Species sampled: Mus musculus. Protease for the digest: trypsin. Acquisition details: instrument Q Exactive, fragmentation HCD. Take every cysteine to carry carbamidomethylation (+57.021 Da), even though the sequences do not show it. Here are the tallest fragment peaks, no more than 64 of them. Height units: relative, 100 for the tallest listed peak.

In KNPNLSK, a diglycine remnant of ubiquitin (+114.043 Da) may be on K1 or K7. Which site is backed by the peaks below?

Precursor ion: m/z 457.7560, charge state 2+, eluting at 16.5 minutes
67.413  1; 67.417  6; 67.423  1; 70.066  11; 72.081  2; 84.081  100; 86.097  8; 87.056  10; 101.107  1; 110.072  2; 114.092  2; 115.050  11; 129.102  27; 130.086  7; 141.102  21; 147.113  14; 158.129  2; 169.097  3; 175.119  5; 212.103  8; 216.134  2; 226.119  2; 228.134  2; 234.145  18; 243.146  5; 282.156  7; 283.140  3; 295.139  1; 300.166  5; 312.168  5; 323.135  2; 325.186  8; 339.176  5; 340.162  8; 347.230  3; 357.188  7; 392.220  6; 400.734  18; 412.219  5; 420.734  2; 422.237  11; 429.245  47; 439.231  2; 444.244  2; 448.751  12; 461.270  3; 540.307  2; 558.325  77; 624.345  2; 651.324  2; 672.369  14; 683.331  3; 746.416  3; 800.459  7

The observation of y1 at 147.113, y2 at 234.145 and y5 at 558.325 is consistent with K1 and inconsistent with K7. The residue carrying it is K1: K(+114.04)NPNLSK.

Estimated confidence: 99%
Assigned peaks:
- immonium P, 70.07
- immonium K-NH3, 84.08
- immonium L/I, 86.10
- immonium N, 87.06
- immonium K, 101.11
- y1-H2O, 129.10
- y1-NH3, 130.09
- y1, 147.11
- y2-H2O, 216.13
- y2, 234.15
- internal-PNL, 325.19
- b2-H2O, 339.18
- b2-NH3, 340.16
- y3, 347.23
- b2, 357.19
- internal-PNLS, 412.22
- internal-NPNL, 439.23
- y4-NH3, 444.24
- prec-H2O++, 448.75
- y4, 461.27
- y5, 558.33
- y6, 672.37